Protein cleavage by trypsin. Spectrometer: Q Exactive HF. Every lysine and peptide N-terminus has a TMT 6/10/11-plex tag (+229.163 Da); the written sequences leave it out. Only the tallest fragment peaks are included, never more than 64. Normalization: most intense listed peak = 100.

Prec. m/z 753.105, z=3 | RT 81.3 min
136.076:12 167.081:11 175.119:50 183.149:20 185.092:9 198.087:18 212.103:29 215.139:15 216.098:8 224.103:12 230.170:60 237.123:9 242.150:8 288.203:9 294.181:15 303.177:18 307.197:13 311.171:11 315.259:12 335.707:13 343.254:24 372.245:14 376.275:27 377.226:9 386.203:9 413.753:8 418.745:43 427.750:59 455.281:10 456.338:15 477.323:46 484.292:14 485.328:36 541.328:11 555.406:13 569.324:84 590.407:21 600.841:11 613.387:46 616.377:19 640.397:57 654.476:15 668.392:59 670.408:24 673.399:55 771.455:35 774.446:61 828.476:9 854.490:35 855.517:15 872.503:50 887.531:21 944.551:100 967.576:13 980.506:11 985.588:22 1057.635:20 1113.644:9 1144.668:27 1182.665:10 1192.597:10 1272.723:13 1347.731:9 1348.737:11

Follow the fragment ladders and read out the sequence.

Precursor record: m/z 753.105 | charge 3+ | neutral mass 2256.293 Da.

y series, read from the C-terminus, beginning at water plus a proton (19.018):
y1 175.119: +156.101 = R
y2 288.203: +113.084 = L/I
y? 616.377: +328.174 = unidentified residues
y? 673.399: +57.022 = G
y? 774.446: +101.047 = T
y? 887.531: +113.085 = L/I
y? 944.551: +57.020 = G
y? 1057.635: +113.084 = L/I
y? 1144.668: +87.033 = S
y? 1272.723: +128.055 = Q
Between the last y ion and the whole peptide (MH+): 984.58 = unidentified residues

b series (read from the N-terminus; start 1.007, a proton):
b2 372.245: +371.238 = tentatively A + A, after taking off the terminal +229.16
b3 485.328: +113.083 = L/I
b4 613.387: +128.059 = Q
b5 670.408: +57.021 = G
b6 771.455: +101.047 = T
b7 872.503: +101.048 = T
b8 985.588: +113.085 = L/I
b9 1113.644: +128.056 = Q

Sequence with mass gaps: {371.238}LQGTTLQSLGLTG{328.174}LR. L is written for L/I.

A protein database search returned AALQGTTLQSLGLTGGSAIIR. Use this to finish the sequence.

The gap of 371.238 is [TMT6plex]-AA, calculated 371.237.
The gap of 328.174 is GSAI, calculated 328.175.
Calculated mass 2256.300 Da; observed 2256.293 Da.

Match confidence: 99%
Peak annotations:
175.119 y1
288.203 y2
616.377 y6
673.399 y7
774.446 y8
887.531 y9
944.551 y10
1057.635 y11
1144.668 y12
1272.723 y13
372.245 b2
485.328 b3
613.387 b4
670.408 b5
771.455 b6
872.503 b7
985.588 b8
1113.644 b9
854.490 b7-H2O
967.576 b8-H2O
1182.665 b10-H2O
198.087 internal QS-H2O
215.139 internal TL
216.098 internal QS
242.150 internal LQ
386.203 internal QSLG
230.170 tag ion